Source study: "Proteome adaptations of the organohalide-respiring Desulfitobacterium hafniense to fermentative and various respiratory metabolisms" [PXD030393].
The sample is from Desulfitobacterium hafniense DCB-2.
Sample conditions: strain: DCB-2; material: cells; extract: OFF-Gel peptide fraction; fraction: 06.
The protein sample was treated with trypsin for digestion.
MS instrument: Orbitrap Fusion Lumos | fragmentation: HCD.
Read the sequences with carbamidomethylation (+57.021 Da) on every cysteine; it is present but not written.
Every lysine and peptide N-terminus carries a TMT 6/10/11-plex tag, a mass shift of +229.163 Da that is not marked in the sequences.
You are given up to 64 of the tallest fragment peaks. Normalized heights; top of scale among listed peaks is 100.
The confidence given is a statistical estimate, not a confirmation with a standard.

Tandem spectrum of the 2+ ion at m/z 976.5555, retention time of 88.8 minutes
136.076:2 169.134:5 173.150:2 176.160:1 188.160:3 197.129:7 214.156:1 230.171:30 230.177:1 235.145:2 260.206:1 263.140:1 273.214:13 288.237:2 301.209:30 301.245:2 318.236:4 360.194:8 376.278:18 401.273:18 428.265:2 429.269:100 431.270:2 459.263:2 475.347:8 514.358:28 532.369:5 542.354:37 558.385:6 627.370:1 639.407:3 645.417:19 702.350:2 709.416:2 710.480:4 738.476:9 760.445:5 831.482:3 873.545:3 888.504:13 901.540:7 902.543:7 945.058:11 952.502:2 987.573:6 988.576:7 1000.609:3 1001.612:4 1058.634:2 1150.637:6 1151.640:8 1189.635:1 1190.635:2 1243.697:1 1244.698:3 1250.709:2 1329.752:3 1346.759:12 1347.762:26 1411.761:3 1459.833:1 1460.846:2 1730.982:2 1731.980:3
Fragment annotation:
mz,ion
376.278,y1+ +K
475.347,y2+ +V
709.416,y4+ +SM(ox)
952.502,y7+ +GAD
301.209,b1+ +A
429.269,b2+ +Q
542.354,b3+ +I
639.407,b4+ +P
738.476,b5+ +V
901.540,b6+ +Y
1000.609,b7+ +V
1243.697,b10+ +GAD
558.385,y3-CH4SO+
645.417,y4-CH4SO+
760.445,y5-CH4SO+
831.482,y6-CH4SO+
888.504,y7-CH4SO+
987.573,y8-CH4SO+
1150.637,y9-CH4SO+
1346.759,y11-CH4SO+
273.214,a1+
401.273,a2+
514.358,a3+
710.480,a5+
873.545,a6+
169.134,PV-CO internal
197.129,PV internal
235.145,VY-CO internal
263.140,VY internal
360.194,PVY internal
459.263,PVYV internal
136.076,immonium Y
230.171,intact tag
902.543,b6+ M+1
988.576,y8-CH4SO+ M+1
1001.612,b7+ M+1
1151.640,y9-CH4SO+ M+1
ID: AQIPVYVGADSM(ox)VK - near certain, 99%
Modifications: oxidation on M12
Mass error: +5.6 ppm
Matched intensity: 83%
Bonds covered: 10 of 13
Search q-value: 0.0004
From protein: ABC transporter substrate-binding protein (Dhaf_4553, B8FWQ6)
Neutral mass: 1951.096 Da